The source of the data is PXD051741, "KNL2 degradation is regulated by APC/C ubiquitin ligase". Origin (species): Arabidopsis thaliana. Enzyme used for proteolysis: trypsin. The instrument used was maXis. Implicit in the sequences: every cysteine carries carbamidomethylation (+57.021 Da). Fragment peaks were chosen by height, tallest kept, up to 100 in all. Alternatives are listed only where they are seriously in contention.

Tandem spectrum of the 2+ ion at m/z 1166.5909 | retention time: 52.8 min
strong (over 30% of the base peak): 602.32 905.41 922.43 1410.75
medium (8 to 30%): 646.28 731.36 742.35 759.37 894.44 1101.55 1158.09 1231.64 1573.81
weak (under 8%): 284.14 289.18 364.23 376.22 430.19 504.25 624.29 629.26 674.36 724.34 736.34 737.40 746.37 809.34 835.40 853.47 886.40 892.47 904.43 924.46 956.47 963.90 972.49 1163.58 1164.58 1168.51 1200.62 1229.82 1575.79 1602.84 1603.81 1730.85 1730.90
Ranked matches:
- TMLGENLYPLVEQLEPESAAK: almost certain, 99%
Modified residues: none; Elemental formula: C103H166N24O35S; Backbone bonds with an ion: 10 of 20; Precursor neutral mass: 2331.167 Da; Stretches of unproven order: T1-N6, P9-L10, Q13-L14, P16-E17, A19-K21
Fragment matches: 289.18 -> y3; 376.22 -> y4; 602.32 -> y6; 629.26 -> b6-17; 646.28 -> b6; 731.36 -> y7; 742.35 -> b7-17; 759.37 -> b7; 892.47 -> y16-17^2; 894.44 -> a8; 904.43 -> b8-18; 905.41 -> b8-17; 922.43 -> b8; 972.49 -> y9; 1101.55 -> y10; 1158.09 -> precursor-17^2; 1200.62 -> y11; 1231.64 -> b11; 1410.75 -> y13; 1573.81 -> y14; 1730.85 -> b15